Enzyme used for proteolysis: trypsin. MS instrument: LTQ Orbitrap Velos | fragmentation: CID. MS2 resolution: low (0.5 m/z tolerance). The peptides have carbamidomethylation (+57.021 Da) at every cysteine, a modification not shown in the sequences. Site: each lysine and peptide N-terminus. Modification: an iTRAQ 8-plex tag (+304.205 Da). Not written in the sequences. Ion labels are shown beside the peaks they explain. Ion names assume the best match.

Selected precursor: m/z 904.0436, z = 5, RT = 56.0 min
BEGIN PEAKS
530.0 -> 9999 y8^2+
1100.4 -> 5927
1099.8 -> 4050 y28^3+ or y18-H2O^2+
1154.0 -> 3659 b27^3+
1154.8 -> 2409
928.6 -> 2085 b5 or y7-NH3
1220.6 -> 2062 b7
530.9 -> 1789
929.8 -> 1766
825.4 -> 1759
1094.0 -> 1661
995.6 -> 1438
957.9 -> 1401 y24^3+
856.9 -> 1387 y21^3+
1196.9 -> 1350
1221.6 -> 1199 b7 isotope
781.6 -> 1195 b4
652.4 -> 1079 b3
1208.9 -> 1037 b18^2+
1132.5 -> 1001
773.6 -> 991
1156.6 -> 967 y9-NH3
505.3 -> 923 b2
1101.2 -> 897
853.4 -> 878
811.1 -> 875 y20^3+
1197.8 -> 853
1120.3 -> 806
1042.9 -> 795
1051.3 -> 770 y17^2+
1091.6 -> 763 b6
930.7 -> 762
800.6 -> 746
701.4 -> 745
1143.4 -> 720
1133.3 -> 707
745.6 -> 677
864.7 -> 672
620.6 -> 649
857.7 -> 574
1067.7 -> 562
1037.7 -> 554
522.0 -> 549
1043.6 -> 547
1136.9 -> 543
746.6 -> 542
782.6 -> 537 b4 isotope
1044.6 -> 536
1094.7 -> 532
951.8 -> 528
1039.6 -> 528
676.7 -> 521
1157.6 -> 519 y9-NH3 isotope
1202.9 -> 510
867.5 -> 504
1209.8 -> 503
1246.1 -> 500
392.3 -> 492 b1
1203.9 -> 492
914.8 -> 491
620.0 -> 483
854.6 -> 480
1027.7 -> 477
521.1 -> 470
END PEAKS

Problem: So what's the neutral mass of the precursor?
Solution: The expression (m/z − 1.00728) × 5 evaluates to 4515.182 Da.

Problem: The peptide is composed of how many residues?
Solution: It has 35 residues.

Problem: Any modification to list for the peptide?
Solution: Yes, namely oxidation on M5.

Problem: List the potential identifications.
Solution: SIFEM[+15.9949]YEPSELESSHLTDQDNEIRATDLPERFQLR - secure, 99%

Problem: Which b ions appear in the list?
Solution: b1, b2, b3, b4, b6, b7, b18 and b27.

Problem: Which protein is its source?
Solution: SPT6 homolog, histone chaperone and transcription elongation factor (Supt6h, F1LR36, Rattus norvegicus), residues 267 to 301; the same sequence is also encoded elsewhere (other genes: 1).